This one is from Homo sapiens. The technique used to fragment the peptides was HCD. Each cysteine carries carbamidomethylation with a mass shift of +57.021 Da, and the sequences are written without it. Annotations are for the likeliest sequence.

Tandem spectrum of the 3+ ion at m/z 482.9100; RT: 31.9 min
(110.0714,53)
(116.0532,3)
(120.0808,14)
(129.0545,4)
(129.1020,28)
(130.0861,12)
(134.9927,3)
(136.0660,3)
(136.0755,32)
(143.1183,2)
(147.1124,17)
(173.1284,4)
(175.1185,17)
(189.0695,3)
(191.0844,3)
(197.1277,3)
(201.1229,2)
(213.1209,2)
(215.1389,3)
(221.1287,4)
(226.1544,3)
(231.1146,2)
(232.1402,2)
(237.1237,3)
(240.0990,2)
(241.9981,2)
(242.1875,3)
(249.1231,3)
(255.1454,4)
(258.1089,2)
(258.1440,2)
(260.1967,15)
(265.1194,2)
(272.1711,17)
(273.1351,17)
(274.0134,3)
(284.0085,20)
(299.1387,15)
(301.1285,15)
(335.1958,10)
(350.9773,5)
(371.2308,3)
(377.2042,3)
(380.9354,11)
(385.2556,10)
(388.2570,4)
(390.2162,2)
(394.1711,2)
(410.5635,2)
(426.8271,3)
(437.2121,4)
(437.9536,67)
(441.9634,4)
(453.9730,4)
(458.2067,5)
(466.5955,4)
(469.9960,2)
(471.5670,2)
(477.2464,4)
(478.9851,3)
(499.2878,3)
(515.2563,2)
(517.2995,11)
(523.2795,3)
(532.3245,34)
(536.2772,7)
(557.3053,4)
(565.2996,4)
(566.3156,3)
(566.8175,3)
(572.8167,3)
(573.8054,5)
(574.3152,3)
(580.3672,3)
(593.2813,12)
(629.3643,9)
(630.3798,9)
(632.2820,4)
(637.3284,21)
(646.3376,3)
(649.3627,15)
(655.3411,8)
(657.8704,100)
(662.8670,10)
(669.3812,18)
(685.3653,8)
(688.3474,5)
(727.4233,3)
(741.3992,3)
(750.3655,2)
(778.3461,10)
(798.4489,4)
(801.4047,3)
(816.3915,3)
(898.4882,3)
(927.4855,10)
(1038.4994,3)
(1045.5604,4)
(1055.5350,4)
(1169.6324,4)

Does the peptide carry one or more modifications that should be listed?
No reportable modification.

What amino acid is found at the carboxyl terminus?
R, that is, arginine.

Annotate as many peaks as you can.
175.1185 -> y1; 272.1711 -> y2; 385.2556 -> y3; 532.3245 -> y4; 669.3812 -> y5; 335.1958 -> y5++; 898.4882 -> y7; 1045.5604 -> y8; 523.2795 -> y8++; 573.8054 -> y9++; 655.3411 -> y10++; 301.1285 -> b2; 778.3461 -> b6; 458.2067 -> b7++; 255.1454 -> y2-NH3; 565.2996 -> y9-NH3++; 646.3376 -> y10-H2O++; 632.2820 -> b5-H2O; 273.1351 -> a2; 110.0714 -> immonium H; 120.0808 -> immonium F; 136.0755 -> immonium Y

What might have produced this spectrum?
* HYTFTQHFIPR (prob. 0.90)

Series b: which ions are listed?
b2, b6 and b7.

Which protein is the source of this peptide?
Calcium-binding and coiled-coil domain-containing protein 2 (CALCOCO2, Q13137), residues 41 to 51.

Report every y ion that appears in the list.
y1, y2, y3, y4, y5, y7, y8, y9 and y10.